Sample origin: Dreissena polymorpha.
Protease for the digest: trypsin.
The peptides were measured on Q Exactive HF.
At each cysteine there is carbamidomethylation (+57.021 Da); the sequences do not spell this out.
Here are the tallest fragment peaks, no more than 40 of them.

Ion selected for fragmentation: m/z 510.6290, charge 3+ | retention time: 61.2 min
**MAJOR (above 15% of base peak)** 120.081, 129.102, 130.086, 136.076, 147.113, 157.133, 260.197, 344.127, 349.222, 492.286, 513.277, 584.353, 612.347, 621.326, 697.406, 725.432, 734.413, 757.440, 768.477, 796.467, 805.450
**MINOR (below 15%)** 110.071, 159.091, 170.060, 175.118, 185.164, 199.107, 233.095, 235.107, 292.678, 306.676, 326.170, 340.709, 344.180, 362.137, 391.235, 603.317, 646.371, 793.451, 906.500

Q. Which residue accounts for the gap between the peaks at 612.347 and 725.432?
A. The gap equals 113.085 and corresponds to leucine or isoleucine (L/I), which has a residue mass of 113.084.

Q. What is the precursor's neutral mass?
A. Taking the proton mass 1.00728 off the m/z and then multiplying by 3 gives 1528.865 Da.

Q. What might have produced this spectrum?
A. VLRNELAIETMLK [99%]

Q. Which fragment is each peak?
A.
* 147.113 = y1
* 260.197 = y2
* 391.235 = y3
* 492.286 = y4
* 621.326 = y5
* 734.413 = y6
* 805.450 = y7
* 612.347 = b5
* 306.676 = b5²⁺
* 725.432 = b6
* 796.467 = b7
* 129.102 = y1-H2O
* 130.086 = y1-NH3
* 603.317 = y5-H2O
* 185.164 = a2
* 584.353 = a5
* 768.477 = a7
* 233.095 = int(TM)
* 326.170 = int(IET-H2O)
* 344.127 = int(ETM-H2O)
* 344.180 = int(IET)
* 362.137 = int(ETM)
* 513.277 = int(LRNE)